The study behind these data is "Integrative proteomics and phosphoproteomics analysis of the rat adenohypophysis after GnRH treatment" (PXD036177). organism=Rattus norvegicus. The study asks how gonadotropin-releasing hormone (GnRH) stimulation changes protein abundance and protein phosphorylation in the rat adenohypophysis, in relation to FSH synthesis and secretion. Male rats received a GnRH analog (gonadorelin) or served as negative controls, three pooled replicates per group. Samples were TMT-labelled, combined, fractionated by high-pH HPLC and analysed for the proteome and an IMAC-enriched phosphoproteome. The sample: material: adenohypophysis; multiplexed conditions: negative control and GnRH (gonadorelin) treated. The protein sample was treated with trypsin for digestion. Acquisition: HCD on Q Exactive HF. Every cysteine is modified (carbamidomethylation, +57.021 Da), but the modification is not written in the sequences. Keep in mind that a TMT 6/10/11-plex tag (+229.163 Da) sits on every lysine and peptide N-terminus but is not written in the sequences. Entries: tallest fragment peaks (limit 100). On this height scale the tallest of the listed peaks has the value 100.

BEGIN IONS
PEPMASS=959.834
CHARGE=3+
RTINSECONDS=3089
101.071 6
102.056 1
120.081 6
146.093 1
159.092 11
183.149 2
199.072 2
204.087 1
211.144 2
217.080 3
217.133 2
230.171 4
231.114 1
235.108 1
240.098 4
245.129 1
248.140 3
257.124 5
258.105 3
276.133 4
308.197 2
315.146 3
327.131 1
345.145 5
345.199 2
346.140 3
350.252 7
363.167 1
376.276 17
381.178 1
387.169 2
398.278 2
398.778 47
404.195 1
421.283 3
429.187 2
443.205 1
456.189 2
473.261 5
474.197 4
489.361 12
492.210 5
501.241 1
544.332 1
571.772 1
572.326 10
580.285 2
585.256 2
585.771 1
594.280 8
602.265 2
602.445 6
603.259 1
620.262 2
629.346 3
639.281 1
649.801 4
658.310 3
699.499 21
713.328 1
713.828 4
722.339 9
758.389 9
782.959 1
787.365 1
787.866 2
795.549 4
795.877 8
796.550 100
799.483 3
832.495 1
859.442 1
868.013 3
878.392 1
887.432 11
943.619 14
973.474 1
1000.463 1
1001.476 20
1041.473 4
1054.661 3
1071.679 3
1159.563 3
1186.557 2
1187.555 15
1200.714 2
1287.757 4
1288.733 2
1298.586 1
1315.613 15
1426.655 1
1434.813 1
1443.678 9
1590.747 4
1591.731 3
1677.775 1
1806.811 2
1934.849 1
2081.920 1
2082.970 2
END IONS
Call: DQVGEENWQQFSEQFPPLLK
ID confidence: 99%
Alternative assignments: none
Modified residues: only the fixed ones | Formula: C126[13C]8H199N29[15N]2O39 | Intensity explained: 78% | Bond coverage: 19 of 19 | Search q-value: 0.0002 | Protein match: Transportin 2 (Tnpo2, D3ZER6) | Protein positions: 859-878 | Species: Rattus norvegicus | Measured neutral mass: 2876.480 Da
Labelled peaks: 796.550 (y5) | 398.778 (y5++) | 699.499 (y4) | 1001.476 (b7) | 376.276 (y1) | 1315.613 (b9) | 1187.555 (b8) | 943.619 (y6) | 489.361 (y2) | 159.092 (imm W) | 887.432 (b6) | 572.326 (b3) | 1443.678 (b10) | 758.389 (b5) | 350.252 (y4++) | 120.081 (imm F) | 602.445 (y3) | 101.071 (imm Q) | 492.210 (int. QFSE) | 257.124 (int. QQ) | 473.261 (b2) | 276.133 (int. QF) | 230.171 (cleaved tag) | 1590.747 (b11) | 1287.757 (y9) | 1159.563 (a8) | 248.140 (int. QF-CO) | 629.346 (b4) | 1071.679 (y7) | 1054.661 (y7-NH3) | 315.146 (int. WQ) | 421.283 (int. PPLL) | 345.199 (b1) | 183.149 (int. PL-CO) | 211.144 (int. PL) | 217.133 (int. FP-CO) | 308.197 (int. PPL) | 1806.811 (b13) | 429.187 (int. NWQ) | 1200.714 (y8) | 1434.813 (y10) | 102.056 (imm E) | 363.167 (int. QFS) | 1298.586 (b9-NH3) | 404.195 (int. QQF) | 245.129 (int. FP) | 1426.655 (b10-NH3) | 544.332 (a3) | 859.442 (a6) | 443.205 (int. WQQ) | 235.108 (int. FS) | 973.474 (a7) | 1677.775 (b12)